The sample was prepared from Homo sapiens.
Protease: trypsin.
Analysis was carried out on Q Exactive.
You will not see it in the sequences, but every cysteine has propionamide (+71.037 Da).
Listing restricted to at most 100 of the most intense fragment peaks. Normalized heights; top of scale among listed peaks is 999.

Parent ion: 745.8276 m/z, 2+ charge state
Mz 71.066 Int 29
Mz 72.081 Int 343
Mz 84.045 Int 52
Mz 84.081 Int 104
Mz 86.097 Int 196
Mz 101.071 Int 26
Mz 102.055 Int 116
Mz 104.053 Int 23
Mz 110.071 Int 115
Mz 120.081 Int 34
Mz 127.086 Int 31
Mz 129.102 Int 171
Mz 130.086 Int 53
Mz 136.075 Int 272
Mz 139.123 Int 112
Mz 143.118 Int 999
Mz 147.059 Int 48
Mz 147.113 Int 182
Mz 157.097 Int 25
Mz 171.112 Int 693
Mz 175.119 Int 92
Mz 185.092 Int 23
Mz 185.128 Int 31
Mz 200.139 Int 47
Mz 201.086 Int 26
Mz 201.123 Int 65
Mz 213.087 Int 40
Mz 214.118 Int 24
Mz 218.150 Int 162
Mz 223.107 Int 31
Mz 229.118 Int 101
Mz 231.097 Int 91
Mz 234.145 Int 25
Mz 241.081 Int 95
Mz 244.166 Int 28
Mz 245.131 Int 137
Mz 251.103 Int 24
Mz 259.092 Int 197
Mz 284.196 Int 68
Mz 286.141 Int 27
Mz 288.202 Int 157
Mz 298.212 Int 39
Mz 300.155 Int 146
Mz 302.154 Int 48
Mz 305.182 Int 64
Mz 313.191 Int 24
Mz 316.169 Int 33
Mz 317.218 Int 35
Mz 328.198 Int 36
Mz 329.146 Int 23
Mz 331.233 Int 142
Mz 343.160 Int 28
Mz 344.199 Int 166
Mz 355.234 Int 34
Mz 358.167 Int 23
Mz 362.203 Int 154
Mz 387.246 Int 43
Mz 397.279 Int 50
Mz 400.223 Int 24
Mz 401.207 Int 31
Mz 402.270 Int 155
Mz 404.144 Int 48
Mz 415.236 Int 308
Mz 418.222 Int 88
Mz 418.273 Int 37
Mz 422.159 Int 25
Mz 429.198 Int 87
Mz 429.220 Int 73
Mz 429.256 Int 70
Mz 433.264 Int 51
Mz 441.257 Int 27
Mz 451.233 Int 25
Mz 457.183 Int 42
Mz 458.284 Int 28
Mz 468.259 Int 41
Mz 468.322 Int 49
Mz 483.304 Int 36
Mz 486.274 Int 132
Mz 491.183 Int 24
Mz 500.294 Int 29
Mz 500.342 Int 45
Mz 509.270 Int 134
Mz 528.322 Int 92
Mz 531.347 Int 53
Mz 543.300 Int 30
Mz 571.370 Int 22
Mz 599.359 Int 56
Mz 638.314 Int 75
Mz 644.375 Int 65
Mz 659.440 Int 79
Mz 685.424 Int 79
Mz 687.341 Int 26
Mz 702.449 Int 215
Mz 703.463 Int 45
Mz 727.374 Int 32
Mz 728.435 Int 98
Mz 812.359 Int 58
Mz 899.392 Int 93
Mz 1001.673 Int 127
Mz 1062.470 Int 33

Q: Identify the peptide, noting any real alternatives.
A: AVEEYSCEFGSAK
Estimated probability: 99%

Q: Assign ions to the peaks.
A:
mz,ion
147.113,y1 +K
218.150,y2 +A
305.182,y3 +S
362.203,y4 +G
509.270,y5 +F
638.314,y6 +E
812.359,y7 +C
899.392,y8 +S
171.112,b2 +AV
300.155,b3 +E
429.198,b4 +E
129.102,y1-H2O
130.086,y1-NH3
200.139,y2-H2O
201.123,y2-NH3
143.118,a2
223.107,YS-CO internal
229.118,VE internal
231.097,EE-CO internal
241.081,EE-H2O internal
251.103,YS internal
259.092,EE internal
72.081,V immonium
84.045,E-H2O immonium
84.081,K-NH3 immonium
102.055,E immonium
120.081,F immonium
136.075,Y immonium

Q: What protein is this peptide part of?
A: Isoform B of Solute carrier family 25 member 3 (SLC25A3, Q00325-2), residues 50 to 62.

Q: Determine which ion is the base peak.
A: The ion a2 accounts for m/z 143.118: the first 2 residues (AV), charge 1+, minus CO.

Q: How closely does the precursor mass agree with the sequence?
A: Expected m/z 745.8270; deviation +0.8 ppm.

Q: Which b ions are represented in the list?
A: b2, b3 and b4.